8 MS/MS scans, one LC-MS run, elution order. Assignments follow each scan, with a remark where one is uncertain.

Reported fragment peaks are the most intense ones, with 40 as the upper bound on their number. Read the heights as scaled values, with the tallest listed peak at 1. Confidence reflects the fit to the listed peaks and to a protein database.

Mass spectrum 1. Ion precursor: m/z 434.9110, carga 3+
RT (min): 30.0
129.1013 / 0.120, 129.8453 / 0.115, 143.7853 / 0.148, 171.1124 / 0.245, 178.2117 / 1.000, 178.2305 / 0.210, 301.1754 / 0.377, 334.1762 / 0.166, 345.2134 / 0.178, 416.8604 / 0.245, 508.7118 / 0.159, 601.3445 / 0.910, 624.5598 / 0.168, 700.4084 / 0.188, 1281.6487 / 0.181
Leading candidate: LGLLM(ox)GTGAQGLR
P(correct): 90%
Labelled peaks:
- b2, 171.1124
- y6^2+, 301.1754
- b6, 601.3445

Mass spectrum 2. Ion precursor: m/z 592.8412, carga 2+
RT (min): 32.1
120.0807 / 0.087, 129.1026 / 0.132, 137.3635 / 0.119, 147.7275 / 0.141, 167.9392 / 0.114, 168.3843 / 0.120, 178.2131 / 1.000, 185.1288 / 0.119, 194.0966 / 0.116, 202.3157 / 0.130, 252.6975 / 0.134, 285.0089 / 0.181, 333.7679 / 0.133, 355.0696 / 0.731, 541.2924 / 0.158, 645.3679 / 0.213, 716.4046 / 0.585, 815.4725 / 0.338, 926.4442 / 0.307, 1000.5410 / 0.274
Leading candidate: IAGQVAAANK(gg)K
P(correct): 90%
Labelled peaks:
- y1-18, 129.1026
- b2, 185.1288
- y5, 645.3679
- y6, 716.4046
- y7, 815.4725

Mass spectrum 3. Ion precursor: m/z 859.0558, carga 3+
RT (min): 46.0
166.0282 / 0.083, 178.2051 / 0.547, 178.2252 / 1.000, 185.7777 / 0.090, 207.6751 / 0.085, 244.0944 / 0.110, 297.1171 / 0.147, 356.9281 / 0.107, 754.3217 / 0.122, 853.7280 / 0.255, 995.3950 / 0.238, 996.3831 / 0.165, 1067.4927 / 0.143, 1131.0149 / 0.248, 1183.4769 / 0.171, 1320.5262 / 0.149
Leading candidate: ENAGAAEK(gg)AISVHSTPEGC(cam)SSAC(cam)K
P(correct): 60%
Labelled peaks:
- b2, 244.0944
- b3-18, 297.1171
- y9, 995.3950
- y21^2+, 1131.0149
- y11, 1183.4769
- y12, 1320.5262

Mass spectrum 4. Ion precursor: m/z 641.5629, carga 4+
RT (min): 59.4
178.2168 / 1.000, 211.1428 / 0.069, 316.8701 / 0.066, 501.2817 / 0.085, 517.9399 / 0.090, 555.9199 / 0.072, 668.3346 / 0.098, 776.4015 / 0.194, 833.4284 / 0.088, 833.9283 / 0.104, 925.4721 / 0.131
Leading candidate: SSPSGPSNPSNPSVEEK(gg)LEHLEK
P(correct): 50%
Other contenders: SSPSGPSNPSNPSVEEKLEHLEK(gg) - 5%
The fragments leave the site open.
Labelled peaks (first sequence):
- y12^3+, 517.9399
- y12^2+, 776.4015
- y13^2+, 833.4284
- y13^2+ iso1, 833.9283
- y15^2+, 925.4721

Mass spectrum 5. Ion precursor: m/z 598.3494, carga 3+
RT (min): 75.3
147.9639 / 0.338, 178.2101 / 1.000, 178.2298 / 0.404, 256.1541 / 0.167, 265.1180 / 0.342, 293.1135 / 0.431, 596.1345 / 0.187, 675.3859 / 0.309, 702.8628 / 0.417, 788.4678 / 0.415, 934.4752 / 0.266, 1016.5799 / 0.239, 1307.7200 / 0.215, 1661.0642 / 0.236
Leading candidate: KGNLVYIIDFGLAK(gg)K
P(correct): 50%
Other contenders: KGNLVYIIDFGLAKK(gg) - 10%
The fragments leave the site open.
Labelled peaks (first sequence):
- b6, 675.3859
- b7, 788.4678
- b9, 1016.5799

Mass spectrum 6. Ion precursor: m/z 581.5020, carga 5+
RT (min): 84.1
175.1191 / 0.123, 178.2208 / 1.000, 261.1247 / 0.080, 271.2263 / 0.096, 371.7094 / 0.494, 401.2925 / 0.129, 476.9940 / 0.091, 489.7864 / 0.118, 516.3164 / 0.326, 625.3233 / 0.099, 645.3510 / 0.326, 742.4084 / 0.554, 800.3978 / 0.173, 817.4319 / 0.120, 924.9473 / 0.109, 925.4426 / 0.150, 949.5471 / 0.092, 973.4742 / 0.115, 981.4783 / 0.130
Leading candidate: KQDEWIK(gg)FDDDKVSIVTPEDILR
P(correct): 45%
Other contenders: KQDEWIKFDDDK(gg)VSIVTPEDILR - 40%
The fragments leave the site open.
Labelled peaks (first sequence):
- y1, 175.1191
- y6^2+, 371.7094
- y3, 401.2925
- y4, 516.3164
- y5, 645.3510
- y6, 742.4084
- b6, 800.3978
- b14^2+, 924.9473
- b14^2+ iso1, 925.4426
- b15^2+, 981.4783

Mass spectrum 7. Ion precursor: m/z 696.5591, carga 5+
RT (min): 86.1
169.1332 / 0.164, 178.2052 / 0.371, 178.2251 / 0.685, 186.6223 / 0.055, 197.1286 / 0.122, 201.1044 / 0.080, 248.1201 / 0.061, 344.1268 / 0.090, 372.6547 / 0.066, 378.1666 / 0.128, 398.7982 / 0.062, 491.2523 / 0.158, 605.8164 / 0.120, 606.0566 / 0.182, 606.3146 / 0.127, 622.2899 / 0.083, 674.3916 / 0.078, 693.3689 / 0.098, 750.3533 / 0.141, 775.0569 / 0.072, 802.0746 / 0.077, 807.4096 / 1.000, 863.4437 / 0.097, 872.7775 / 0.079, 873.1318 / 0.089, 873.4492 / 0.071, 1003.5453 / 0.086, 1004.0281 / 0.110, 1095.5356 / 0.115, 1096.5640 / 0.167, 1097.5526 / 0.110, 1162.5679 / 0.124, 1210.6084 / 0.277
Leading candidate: VDYIMQLPVPMDAALNKEELLEYEEKK(gg)R
P(correct): 45%
Other contenders: VDYIMQLPVPMDAALNKEELLEYEEK(gg)KR - 40%
The fragments leave the site open.
Labelled peaks (first sequence):
- internal PV-28, 169.1332
- internal PV, 197.1286
- internal PMD, 344.1268
- b3, 378.1666
- b4, 491.2523
- b5, 622.2899
- y4, 674.3916
- b6, 750.3533
- y18^3+, 775.0569
- y19^3+, 807.4096
- b7, 863.4437
- y21^3+, 872.7775
- y15^2+, 1003.5453
- y7, 1095.5356
- y17^2+, 1096.5640
- y19^2+, 1210.6084

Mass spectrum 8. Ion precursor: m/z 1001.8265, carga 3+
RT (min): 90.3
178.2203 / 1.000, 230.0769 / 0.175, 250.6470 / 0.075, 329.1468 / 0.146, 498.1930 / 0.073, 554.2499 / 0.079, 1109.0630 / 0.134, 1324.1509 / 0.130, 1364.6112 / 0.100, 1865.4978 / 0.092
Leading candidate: DNVVC(cam)LSPK(gg)LAQSLGNMNQIC(cam)VC(cam)IR
P(correct): 60%
Labelled peaks:
- b2, 230.0769
- b3, 329.1468
- y11, 1364.6112

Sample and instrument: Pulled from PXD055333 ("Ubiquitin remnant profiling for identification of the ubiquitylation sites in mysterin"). The sample comes from Homo sapiens. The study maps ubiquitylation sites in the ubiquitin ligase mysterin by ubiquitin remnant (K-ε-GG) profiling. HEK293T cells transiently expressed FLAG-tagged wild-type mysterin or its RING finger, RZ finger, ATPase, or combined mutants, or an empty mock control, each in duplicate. The sample: strain: HEK293T; material: cells; genotype: mysterin ATPase mutant (K2426A/K2775A) overexpression; extract: K-ε-GG ubiquitin remnant peptide enrichment. Enzymatic digestion was performed using trypsin. Peptides were fragmented with HCD and the spectra were recorded on Orbitrap Fusion Lumos.